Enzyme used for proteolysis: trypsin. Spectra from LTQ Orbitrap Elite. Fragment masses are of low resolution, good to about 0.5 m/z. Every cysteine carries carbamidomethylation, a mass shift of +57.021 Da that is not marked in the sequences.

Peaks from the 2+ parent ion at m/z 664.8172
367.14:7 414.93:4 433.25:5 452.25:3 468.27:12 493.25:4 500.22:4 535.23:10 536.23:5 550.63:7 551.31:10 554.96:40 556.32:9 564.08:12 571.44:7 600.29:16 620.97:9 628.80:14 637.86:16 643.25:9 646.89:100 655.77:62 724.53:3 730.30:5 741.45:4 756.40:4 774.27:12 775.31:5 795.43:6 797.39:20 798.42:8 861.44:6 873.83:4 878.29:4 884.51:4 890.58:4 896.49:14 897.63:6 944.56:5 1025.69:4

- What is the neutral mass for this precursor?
  1327.620 Da. Working: subtract the proton mass 1.00728 from the m/z, then multiply by 2.

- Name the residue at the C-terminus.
  Arginine (R)

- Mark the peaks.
  367.14 (y3 +GER[+6.0201]), 468.27 (y4 +T), 797.39 (y7 +EIS), 896.49 (y8 +V), 1025.69 (y9 +E), 564.08 (y10^2 +T), 433.25 (b4), 774.27 (b7 +VEI), 861.44 (b8 +S), 643.25 (b6-18), 756.40 (b7-18), 944.56 (b9-18), 554.96 (y10-18^2 or y5), 655.77 (prec-18^2), 775.31 (b7+i), 798.42 (y7+i), 897.63 (y8+i)

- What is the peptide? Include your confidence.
  DSTEVEISTGER[+6.0201]
ID confidence: 99%

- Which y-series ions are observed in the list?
  y3, y4, y7, y8, y9 and y10.